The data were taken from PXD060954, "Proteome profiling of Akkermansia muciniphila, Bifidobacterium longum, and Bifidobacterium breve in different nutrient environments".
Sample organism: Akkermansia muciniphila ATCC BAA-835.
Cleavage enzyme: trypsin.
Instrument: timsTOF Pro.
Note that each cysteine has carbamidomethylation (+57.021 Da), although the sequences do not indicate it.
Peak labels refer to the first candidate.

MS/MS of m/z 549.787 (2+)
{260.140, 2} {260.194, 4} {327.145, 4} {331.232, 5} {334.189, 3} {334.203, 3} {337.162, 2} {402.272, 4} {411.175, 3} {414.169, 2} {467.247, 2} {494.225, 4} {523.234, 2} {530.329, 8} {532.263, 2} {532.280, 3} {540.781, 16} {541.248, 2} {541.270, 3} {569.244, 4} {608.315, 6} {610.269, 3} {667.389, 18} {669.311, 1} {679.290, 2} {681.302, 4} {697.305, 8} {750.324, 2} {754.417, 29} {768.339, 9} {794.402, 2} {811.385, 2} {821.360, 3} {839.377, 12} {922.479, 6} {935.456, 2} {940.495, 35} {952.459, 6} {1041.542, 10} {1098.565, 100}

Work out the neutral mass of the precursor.
(m/z − 1.00728) × 2 = 1097.559 Da.

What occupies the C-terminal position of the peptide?
Residue: lysine (K).

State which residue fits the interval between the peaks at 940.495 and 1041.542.
The match is threonine (T): gap 101.047, residue mass 101.048.

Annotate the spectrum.
y2+ = 260.194, b3-H2O+ = 327.145, y3+ = 331.232, HQA internal = 337.162, y4+ = 402.272, WSH internal = 411.175, y5+ = 530.329, prec-H2O++ = 540.781, a5+ = 541.248, prec-NH3++ = 541.270, b5+ = 569.244, y6+ = 667.389, a6+ = 669.311, b6-H2O+ = 679.290, b6+ = 697.305, b7-H2O+ = 750.324, y7+ = 754.417, b7+ = 768.339, a8+ = 811.385, b8-H2O+ = 821.360, b8+ = 839.377, y8-H2O+ = 922.479, y8+ = 940.495, b9+ = 952.459, y9+ = 1041.542, prec+ = 1098.565

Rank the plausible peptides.
#1 GTWSHQAALK (confident)

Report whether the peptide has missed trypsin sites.
No site was missed.